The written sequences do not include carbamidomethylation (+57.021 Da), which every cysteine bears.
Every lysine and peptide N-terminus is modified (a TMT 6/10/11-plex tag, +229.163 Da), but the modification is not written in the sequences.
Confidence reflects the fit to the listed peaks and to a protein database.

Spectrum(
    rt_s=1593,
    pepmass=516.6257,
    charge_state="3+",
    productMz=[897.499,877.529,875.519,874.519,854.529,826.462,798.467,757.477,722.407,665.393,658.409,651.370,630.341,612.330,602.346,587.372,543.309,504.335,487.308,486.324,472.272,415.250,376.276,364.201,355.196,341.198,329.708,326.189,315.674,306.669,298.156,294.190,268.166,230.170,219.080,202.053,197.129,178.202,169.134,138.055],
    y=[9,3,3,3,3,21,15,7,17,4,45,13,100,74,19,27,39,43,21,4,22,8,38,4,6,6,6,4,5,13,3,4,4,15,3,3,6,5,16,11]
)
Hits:
1. GQGASPVAM(ox)QK, very high, 99%
Modified residues: oxidation on M9
Monoisotopic mass: 1546.8543 Da
Explained intensity: 89%
Protein match: Vinculin (Vcl, Q64727)
Residues: 342-352
Taxon: Mus musculus
Measured neutral mass: 1546.855 Da
Stretches of unproven order: G1-Q2, P6-V7
Peak assignments: {"y1 +K": 376.276, "y2 +Q": 504.335, "y3 +M(ox)": 651.370, "y3²⁺": 326.189, "y4 +A": 722.407, "b2 +GQ": 415.250, "b3 +G": 472.272, "b4 +A": 543.309, "b5 +S": 630.341, "b7 +PV": 826.462, "b8 +A": 897.499, "y2-H2O": 486.324, "y2-NH3": 487.308, "y3-CH4SO": 587.372, "y3-CH4SO²⁺": 294.190, "y4-CH4SO": 658.409, "y5-CH4SO": 757.477, "y6-CH4SO": 854.529, "b5-H2O": 612.330, "a5": 602.346, "a7": 798.467, "internal PV-CO": 169.134, "internal PV": 197.129, "internal AM(ox)": 219.080, "internal PVA": 268.166, "internal ASPV": 355.196, "whole tag": 230.170}

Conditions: Species sampled: Mus musculus. Proteolysis: trypsin. Mass spectrometer Orbitrap Fusion Lumos, fragmentation HCD.